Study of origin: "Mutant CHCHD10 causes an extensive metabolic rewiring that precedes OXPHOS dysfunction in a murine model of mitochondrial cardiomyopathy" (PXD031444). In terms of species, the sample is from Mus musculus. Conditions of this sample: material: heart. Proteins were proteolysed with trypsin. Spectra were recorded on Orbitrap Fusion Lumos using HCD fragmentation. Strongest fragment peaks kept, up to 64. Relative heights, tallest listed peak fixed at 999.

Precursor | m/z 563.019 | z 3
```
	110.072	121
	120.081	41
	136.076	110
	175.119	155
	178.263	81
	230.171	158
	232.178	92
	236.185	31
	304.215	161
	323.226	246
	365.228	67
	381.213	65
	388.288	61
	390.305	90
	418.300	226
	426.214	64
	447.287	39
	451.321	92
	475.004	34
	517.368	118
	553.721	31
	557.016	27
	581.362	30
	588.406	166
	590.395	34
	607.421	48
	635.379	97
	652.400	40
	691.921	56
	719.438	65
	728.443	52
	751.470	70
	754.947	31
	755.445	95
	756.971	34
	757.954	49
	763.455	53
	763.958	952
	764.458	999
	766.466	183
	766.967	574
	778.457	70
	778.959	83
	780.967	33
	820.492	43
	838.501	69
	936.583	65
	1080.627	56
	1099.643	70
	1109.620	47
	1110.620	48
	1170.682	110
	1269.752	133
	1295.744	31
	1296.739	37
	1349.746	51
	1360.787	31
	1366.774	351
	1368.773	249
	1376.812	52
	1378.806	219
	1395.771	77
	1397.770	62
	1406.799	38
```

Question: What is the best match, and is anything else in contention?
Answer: {"[+304.2071]-IVAYSIEK[+304.2071]R": "99%"}

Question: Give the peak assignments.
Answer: immonium Y at 136.076; y1 at 175.119; y2^2+ at 304.215; a1 at 390.305; b1 at 418.300; b2 at 517.368; precursor-H2O^3+ at 557.016; b3 at 588.406; y2-NH3 at 590.395; y2 at 607.421; y8^2+ at 635.379; y3-NH3 at 719.438; b4 at 751.470; b8^2+ at 756.971; b5-H2O at 820.492; b5 at 838.501; y5 at 936.583; b7 at 1080.627; y6 at 1099.643; y7 at 1170.682; y8 at 1269.752